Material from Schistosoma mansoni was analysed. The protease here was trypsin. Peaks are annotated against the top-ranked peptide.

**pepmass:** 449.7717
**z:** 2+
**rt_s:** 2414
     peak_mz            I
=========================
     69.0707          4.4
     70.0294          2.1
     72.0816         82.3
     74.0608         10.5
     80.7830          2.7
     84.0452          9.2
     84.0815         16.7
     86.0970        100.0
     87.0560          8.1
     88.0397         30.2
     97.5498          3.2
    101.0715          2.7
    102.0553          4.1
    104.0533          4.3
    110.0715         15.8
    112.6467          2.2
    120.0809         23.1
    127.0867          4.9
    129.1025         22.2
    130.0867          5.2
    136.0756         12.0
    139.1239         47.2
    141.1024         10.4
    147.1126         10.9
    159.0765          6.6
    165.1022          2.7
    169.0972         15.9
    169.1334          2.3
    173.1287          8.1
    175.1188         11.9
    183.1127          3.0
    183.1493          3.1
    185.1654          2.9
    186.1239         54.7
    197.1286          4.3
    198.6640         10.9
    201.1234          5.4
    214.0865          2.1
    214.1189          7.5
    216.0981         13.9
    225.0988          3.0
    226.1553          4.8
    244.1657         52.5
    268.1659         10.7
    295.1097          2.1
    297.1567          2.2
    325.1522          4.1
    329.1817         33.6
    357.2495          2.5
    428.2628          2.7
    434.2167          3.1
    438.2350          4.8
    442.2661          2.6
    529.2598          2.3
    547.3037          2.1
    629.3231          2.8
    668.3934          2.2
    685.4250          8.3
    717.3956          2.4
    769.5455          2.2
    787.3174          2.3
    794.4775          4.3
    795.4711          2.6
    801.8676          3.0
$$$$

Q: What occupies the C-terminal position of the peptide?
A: Lysine, K.

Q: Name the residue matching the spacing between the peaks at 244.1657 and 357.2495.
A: Measured gap 113.0838 versus residue mass 113.0841: a match to leucine or isoleucine (L/I).

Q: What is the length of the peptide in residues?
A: Its length is 8 residues.

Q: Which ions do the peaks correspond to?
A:
72.0816: immonium V
74.0608: immonium T
84.0815: immonium K-NH3
86.0970: immonium L/I
87.0560: a1
129.1025: y1-H2O
130.0867: y1-NH3
147.1126: y1
173.1287: int. VT-CO
183.1127: int. VT-H2O
186.1239: a2
201.1234: int. VT
214.1189: b2
216.0981: int. TN
226.1553: y2-H2O
244.1657: y2
297.1567: b3-H2O
329.1817: int. TNL
357.2495: y3
442.2661: int. TNLI
668.3934: y6-NH3
685.4250: y6

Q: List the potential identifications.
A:
  NVTNLIPK: 0.85
  other: 0.15